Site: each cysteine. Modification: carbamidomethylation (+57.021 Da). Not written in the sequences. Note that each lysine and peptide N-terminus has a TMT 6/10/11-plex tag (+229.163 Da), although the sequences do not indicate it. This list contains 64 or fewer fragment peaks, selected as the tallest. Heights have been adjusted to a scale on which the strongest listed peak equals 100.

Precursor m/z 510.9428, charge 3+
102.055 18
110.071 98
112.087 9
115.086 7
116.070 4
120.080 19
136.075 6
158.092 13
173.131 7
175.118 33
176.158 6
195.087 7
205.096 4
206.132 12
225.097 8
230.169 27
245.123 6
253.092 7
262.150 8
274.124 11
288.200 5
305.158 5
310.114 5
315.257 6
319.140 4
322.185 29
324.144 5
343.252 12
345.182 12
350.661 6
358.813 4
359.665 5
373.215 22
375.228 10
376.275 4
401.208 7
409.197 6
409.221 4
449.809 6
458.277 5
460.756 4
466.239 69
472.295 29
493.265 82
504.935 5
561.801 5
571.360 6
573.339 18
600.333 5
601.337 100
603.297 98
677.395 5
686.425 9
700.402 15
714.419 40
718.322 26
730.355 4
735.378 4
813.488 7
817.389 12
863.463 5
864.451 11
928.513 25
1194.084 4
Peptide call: IEEIVDHGFSR [confident]
Modifications: only the fixed ones
Elemental formula: C65[13C]4H108N17[15N]O21
Source protein: Potassium channel domain-containing protein (NEMVEDRAFT_v1g85807, A7RLC4)
Residues: 55-65
Order not fixed by the main ion series: none
Explained peaks: 102.06 -> E immonium; 110.07 -> H immonium; 112.09 -> R-NH3 immonium; 120.08 -> F immonium; 158.09 -> y1-NH3; 175.12 -> y1; 195.09 -> HG internal; 205.10 -> GF internal; 225.10 -> DH-CO internal; 230.17 -> intact tag; 245.12 -> y2-NH3; 253.09 -> DH internal; 262.15 -> y2; 310.11 -> DHG internal; 315.26 -> a1; 343.25 -> b1; 350.66 -> y6-H2O++; 359.67 -> y6++; 409.20 -> y7++; 409.22 -> y3; 466.24 -> y4; 472.30 -> b2; 504.94 -> p-H2O+++; 561.80 -> b8++; 573.34 -> a3; 601.34 -> b3; 603.30 -> y5; 686.43 -> a4; 714.42 -> b4; 718.32 -> y6; 813.49 -> b5; 817.39 -> y7; 928.51 -> b6

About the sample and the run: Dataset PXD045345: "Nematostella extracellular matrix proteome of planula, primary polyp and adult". The analysed material came from Nematostella vectensis. The sample: material: decellularized mesoglea (extracellular matrix). Protease used: trypsin. MS/MS acquired on Q Exactive.